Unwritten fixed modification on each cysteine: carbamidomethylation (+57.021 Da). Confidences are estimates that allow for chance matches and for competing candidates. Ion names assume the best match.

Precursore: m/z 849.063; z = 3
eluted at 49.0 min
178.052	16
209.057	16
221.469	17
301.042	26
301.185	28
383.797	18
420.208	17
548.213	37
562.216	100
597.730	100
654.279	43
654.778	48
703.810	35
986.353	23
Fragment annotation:
ion	m/z
y3 +PGK	301.19
b8	986.35
b9^2 +H	562.22
b10^2 +A	597.73
b11^2 +I	654.28
b12^2 +V	703.81
b11^2 13C	654.78
Likeliest peptide: [-17.0265]-QRDEAQCDHAIVVAPAFDHTPGK
P(correct): 90%
Modifications: cyclisation to pyroglutamate on the N-terminus
Elemental formula: C109H165N33O36S
Cleavages seen: 6 of 22
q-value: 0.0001
Source protein: Uncharacterized protein (NITMOv2_1725, A0A0K2GB22)
Precursor neutral mass: 2544.167 Da
Residues whose order the peaks leave open: Q1-D8, V13-T20, P21-K23

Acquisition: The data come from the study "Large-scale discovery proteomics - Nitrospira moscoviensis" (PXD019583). The sample comes from Nitrospira moscoviensis. Sample details: run type: fraction series; strain: M-1; genome: NZ_CP011801.1; material: cells; medium: NOB mineral salts medium with nitrite; setting: membrane bioreactor, steady state; extract: soluble protein fraction, high pH reversed-phase fractionated; fraction: high pH fraction 4. Cleaved with trypsin. Mass spectrometer used: Q Exactive.